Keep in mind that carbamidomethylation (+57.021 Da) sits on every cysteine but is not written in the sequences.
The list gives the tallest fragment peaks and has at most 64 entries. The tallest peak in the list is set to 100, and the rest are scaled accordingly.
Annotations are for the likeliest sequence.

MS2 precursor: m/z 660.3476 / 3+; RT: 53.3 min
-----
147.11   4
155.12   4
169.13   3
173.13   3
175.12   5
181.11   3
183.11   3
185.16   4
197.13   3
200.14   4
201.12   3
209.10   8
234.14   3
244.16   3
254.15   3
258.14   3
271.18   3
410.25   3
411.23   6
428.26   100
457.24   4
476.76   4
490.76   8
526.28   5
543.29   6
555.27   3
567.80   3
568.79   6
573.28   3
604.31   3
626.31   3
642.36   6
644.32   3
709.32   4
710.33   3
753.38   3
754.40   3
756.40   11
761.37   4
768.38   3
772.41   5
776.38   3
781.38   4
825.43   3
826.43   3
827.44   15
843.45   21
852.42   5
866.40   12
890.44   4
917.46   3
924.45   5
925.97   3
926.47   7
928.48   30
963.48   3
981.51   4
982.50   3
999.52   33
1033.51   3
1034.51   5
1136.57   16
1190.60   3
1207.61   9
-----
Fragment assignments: 169.13 int(PV-CO), 175.12 y1, 181.11 int(AH-CO), 183.11 b2-NH3, 197.13 int(PV), 200.14 b2, 209.10 int(AH), 254.15 b3-NH3, 271.18 b3, 410.25 y4-H2O, 411.23 y4-NH3, 428.26 y4, 457.24 b5, 490.76 b10²⁺, 526.28 b11²⁺, 543.29 y5, 567.80 b12-H2O²⁺, 568.79 y11²⁺, 604.31 y12²⁺, 642.36 y6, 753.38 y15-NH3²⁺, 754.40 b8-H2O, 756.40 y7, 772.41 b8, 826.43 b9-NH3, 827.44 y8, 843.45 b9, 890.44 y18²⁺, 917.46 y19-NH3²⁺, 925.97 y19²⁺, 928.48 y9, 963.48 b10-NH3, 981.51 y10-H2O, 982.50 y10-NH3, 999.52 y10, 1034.51 b11-NH3, 1136.57 y11, 1207.61 y12
Interpretation: KAAADTTLAHATANVDPVGR
Assignment confidence: confident, 99%
PTMs: none
Chemical formula: C83H139N27O29
Calculated mass: 1978.0232 Da
Mass error: -1.1 ppm
Bond coverage: 14 of 19
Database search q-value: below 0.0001
Source protein: Guanine nucleotide-binding protein subunit beta (MEDL_43273, A0A8S3TNI9)
Position in protein: 36-55
Neutral mass: 1978.021 Da
Order not shown by the fragments: A4-D5, T6-L8, P17-G19

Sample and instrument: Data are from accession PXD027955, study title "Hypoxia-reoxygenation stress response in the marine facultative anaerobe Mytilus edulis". This sample is of Mytilus edulis origin. Sample conditions: material: digestive gland mitochondria; extract: phosphoprotein enrichment; treatment: normoxic control. Digestion enzyme: trypsin. Recorded on Q Exactive.